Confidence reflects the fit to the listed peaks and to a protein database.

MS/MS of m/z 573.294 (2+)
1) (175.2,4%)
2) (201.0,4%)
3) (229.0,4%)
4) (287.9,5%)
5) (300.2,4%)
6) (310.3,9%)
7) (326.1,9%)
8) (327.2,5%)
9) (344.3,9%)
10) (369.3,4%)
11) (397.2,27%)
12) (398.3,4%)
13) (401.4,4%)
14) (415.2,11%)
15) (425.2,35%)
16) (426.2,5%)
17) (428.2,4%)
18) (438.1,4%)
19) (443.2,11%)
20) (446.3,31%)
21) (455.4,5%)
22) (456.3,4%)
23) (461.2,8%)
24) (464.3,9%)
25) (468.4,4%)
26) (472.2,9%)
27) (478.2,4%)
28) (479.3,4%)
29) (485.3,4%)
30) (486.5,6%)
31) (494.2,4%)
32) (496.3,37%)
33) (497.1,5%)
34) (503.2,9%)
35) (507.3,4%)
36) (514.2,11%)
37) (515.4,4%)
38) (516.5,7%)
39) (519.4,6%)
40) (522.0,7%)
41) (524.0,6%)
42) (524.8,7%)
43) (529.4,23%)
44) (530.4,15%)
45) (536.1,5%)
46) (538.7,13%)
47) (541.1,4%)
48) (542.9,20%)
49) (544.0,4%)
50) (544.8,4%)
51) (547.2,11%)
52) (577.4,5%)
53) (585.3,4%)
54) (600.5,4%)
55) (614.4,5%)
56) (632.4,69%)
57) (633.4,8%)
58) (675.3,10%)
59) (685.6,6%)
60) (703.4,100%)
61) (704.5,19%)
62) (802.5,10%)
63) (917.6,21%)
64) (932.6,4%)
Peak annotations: 175.2 = y1 +R, 446.3 = y4 +GTI, 632.4 = y6 +AD, 703.4 = y7 +A, 802.5 = y8 +V, 917.6 = y9 +D, 344.3 = b3 +EVD, 443.2 = b4 +V, 514.2 = b5 +A, 585.3 = b6 +A, 614.4 = y6-H2O, 326.1 = b3-H2O, 425.2 = b4-H2O, 496.3 = b5-H2O, 415.2 = a4, 426.2 = b4-H2O isotope, 497.1 = b5-H2O isotope, 515.4 = b5 isotope, 633.4 = y6 isotope, 704.5 = y7 isotope
Top candidate: EVDVAADGTIR [firm]
PTMs: none; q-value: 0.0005; Order taken from the database: E1-V2, G8-I10

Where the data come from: The study covers Triticum aestivum and [Pennisetum] glaucum subsp. monodii. Digestion of the proteins employed trypsin. The mass spectrometer used was LTQ Orbitrap Elite, with CID as the fragmentation method. Fragment tolerance: 0.5 m/z.